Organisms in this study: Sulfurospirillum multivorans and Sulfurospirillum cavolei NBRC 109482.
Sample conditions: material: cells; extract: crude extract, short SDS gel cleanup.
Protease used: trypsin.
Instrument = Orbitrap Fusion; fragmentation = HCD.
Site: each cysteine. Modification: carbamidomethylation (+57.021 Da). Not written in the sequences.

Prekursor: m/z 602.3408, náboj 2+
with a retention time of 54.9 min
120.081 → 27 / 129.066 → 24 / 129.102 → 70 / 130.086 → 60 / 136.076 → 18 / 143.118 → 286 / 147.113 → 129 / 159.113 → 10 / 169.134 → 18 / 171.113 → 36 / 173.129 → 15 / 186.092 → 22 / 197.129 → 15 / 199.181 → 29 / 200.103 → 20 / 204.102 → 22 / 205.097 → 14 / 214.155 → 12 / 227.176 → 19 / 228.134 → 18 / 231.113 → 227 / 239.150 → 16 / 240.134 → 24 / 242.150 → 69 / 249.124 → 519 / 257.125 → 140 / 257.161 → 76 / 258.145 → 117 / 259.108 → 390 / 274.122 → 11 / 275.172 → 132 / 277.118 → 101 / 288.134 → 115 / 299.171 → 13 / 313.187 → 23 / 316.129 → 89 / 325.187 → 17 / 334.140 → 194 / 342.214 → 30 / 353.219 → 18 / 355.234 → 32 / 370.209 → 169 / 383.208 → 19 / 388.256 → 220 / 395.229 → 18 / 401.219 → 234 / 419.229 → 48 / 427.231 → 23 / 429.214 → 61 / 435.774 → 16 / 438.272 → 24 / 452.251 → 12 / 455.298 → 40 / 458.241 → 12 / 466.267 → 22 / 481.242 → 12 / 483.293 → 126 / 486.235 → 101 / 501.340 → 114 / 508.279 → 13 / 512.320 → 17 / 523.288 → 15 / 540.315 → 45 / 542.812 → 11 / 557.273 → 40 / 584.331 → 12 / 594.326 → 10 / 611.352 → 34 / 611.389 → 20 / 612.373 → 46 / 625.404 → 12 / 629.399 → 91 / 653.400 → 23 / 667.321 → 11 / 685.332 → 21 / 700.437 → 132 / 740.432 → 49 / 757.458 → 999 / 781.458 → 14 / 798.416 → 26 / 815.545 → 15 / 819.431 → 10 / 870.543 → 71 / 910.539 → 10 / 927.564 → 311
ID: EFGIGAQILQK
Match probability: 0.99
Other candidates: n/a
Mods: none | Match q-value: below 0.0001 | Source protein: 3,4-dihydroxy-2-butanone 4-phosphate synthase (ribB2, A0AA86AL10) | Position in protein: 297-307 | Protein's organism: Sulfurospirillum multivorans | Measured neutral mass: 1202.667 Da | Order not fixed by the main ion series: E1-F2
Peak assignments:
  120.08 imm(F)
  129.07 int(GA)
  129.10 y1-H2O
  130.09 y1-NH3
  143.12 int(GI-CO)
  147.11 y1
  171.11 int(GI)
  199.18 int(IL-CO)
  200.10 int(AQ)
  205.10 int(FG)
  214.16 int(QI-CO)
  227.18 int(IL)
  228.13 int(GIG)
  242.15 int(QI)
  249.12 a2
  257.13 int(GAQ)
  257.16 y2-H2O
  258.15 y2-NH3
  259.11 b2-H2O
  275.17 y2
  277.12 b2
  299.17 int(GIGA)
  313.19 int(AQI)
  316.13 b3-H2O
  334.14 b3
  355.23 int(QIL)
  370.21 int(IGAQ)
  388.26 y3
  429.21 b4-H2O
  435.77 y8(2+)
  483.29 int(QILQ)
  486.24 b5-H2O
  501.34 y4
  557.27 b6-H2O
  612.37 y5-NH3
  629.40 y5
  685.33 b7-H2O
  700.44 y6
  740.43 y7-NH3
  757.46 y7
  798.42 b8-H2O
  870.54 y8
  910.54 y9-NH3
  927.56 y9